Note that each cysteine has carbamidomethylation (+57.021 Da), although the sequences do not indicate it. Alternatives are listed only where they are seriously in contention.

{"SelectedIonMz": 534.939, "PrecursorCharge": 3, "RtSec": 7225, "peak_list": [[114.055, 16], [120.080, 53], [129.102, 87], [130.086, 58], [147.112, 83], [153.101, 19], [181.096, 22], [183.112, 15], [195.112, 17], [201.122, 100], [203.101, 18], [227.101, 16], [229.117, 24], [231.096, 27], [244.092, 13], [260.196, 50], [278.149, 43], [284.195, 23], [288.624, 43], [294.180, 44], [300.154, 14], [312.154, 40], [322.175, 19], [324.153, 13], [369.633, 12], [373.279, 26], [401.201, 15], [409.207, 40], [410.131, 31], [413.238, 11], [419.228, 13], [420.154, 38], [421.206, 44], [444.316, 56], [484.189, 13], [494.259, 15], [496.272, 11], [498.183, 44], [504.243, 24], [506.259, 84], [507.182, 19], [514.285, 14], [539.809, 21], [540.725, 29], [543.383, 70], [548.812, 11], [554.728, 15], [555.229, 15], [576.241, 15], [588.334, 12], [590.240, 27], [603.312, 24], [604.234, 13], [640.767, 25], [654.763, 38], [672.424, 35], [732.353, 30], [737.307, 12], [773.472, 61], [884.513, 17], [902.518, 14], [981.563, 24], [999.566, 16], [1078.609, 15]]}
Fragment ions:
mz,ion
129.102,y1-H2O
130.086,y1-NH3
147.112,y1
195.112,int PP
201.122,a2
203.101,int ET-CO
227.101,int PE
229.117,b2
231.096,int ET
260.196,y2
284.195,int VAL
300.154,int EVA
312.154,b3-H3PO4
324.153,int PPE
373.279,y3
401.201,int TEVA
409.207,b4-H3PO4
410.131,b3
413.238,int EVAL
421.206,int PPPE
444.316,y4
506.259,b5-H3PO4
507.182,b4
539.809,y10-H2O(2+)
543.383,y5
548.812,y10(2+)
576.241,a5
588.334,y11-H2O(2+)
603.312,b6-H3PO4
604.234,b5
672.424,y6
732.353,b7-H3PO4
773.472,y7
902.518,y8
981.563,y9-H2O
999.566,y9
1078.609,y10-H2O
Candidate sequences:
* DLT(ph)PPPETEVALIK, secure
Modified residues: phosphorylation on T3; Share of listed intensity explained: 66%

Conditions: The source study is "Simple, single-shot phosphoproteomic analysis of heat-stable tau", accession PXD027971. Species listed for the study: Macaca mulatta and Rattus norvegicus. Sample conditions: material: dorsolateral prefrontal cortex; time: 19.5 years of age; age group: aged, low tau phosphorylation; extract: heat-stable fraction, TiO2 phosphopeptide enrichment. Proteins were cut into peptides with trypsin. Instrument = Q Exactive.